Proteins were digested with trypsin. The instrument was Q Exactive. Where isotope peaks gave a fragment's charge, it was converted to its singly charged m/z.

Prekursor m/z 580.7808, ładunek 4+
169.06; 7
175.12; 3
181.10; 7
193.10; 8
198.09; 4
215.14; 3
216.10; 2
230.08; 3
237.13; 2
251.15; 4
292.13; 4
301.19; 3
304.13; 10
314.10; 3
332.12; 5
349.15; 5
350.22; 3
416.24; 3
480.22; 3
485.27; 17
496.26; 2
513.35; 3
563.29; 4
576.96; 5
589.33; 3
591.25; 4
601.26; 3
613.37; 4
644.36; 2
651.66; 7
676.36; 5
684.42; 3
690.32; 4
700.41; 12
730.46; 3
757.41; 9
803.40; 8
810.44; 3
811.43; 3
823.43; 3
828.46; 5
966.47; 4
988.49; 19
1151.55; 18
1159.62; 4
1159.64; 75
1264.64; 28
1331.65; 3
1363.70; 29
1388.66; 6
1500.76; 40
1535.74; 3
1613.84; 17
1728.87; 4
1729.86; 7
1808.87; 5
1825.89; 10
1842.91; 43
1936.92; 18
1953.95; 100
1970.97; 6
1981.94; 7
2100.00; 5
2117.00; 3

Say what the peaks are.
* 1953.95 = y17-NH3
* 1842.91 = y16
* 1500.76 = y13
* 1363.70 = y12
* 1264.64 = y11
* 988.49 = y9
* 1151.55 = y10
* 485.27 = y5
* 1613.84 = y14
* 1825.89 = y16-NH3
* 1729.86 = y15 13C
* 169.06 = b2-H2O
* 1970.97 = y17
* 332.12 = b3-H2O
* 349.15 = GYQ internal
* 828.46 = y8
* 576.96 = y15+++
* 292.13 = YQ internal
* 251.15 = LH internal
* 613.37 = y6
* 198.09 = QS-H2O internal
* 1728.87 = y15
* 811.43 = y8-NH3
* 230.08 = ND internal
* 301.19 = y3
* 2117.00 = y18-NH3
* 480.22 = NDLH internal
* 810.44 = y8-H2O
* 350.22 = LHV internal
* 237.13 = HV internal
* 216.10 = QS internal

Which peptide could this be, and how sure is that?
  EGYQNDLHVLYC(cam)QSKPSGPK - 0.99

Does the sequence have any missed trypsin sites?
Missed cleavages: none.

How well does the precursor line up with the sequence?
Against the calculated m/z of 580.7811, the error is -0.6 ppm.